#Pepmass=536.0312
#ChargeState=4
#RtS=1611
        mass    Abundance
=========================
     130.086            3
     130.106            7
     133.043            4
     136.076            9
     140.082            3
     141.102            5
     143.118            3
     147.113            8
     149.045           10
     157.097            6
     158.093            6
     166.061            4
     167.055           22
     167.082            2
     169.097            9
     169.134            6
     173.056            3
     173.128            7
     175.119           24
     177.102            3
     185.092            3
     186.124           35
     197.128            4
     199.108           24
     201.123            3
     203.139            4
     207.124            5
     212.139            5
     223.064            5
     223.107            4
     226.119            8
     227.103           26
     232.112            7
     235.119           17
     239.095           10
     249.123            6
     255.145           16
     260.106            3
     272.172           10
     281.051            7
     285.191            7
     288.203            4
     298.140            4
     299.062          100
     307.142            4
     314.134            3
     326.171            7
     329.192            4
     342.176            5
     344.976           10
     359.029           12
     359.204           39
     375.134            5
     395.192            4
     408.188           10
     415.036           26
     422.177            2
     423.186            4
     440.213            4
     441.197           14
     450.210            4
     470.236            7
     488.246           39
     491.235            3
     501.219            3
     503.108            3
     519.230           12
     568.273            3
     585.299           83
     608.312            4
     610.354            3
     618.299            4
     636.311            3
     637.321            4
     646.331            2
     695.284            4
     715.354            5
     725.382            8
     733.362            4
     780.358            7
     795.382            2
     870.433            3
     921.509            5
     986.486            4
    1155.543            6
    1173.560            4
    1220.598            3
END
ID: VGKPQ[Deamidated]VDPVPHGTGSVPESPR
Reliability: good, 95%
Close rivals: none found
Calculated mass: 2140.0913 Da | Share of listed intensity explained: 35% | Neutral mass: 2140.096 Da | Residues whose order the peaks leave open: V1-G2, P4-V6, P8-V9, P10-H11, G12-V16
Fragment ions:
157.10	b(2)
158.09	y(1)-NH3
175.12	y(1)
255.15	y(2)-NH3
272.17	y(2)
285.19	b(3)
314.13	PES internal
326.17	PQ[Deamidated]V internal
342.18	y(3)-NH3
359.20	y(3)
441.20	PQ[Deamidated]VD internal
450.21	PHGTG internal
470.24	y(4)-H2O
488.25	y(4)
568.27	y(5)-NH3
585.30	y(5)
610.35	b(6)
637.32	PQ[Deamidated]VDPV internal
725.38	b(7)
921.51	b(9)
986.49	y(10)
1220.60	y(12)

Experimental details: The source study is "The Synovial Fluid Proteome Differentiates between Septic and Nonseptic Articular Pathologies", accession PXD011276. Taxon: Equus caballus. The study profiles the equine synovial fluid proteome to find protein markers that separate septic from non-septic joint disease, and osteoarthritis from osteochondrosis. Synovial fluid from clinically diagnosed horses and from healthy abattoir joints was compared by label-free quantitative proteomics. The runs here cover the healthy, osteoarthritis and osteochondrosis groups. Experimental condition: material: synovial fluid; health: healthy; collection: post mortem, abattoir; extract: ProteoMiner low-abundance protein enrichment, on-bead tryptic digest. Cleaved with trypsin. Which instrument? Q Exactive.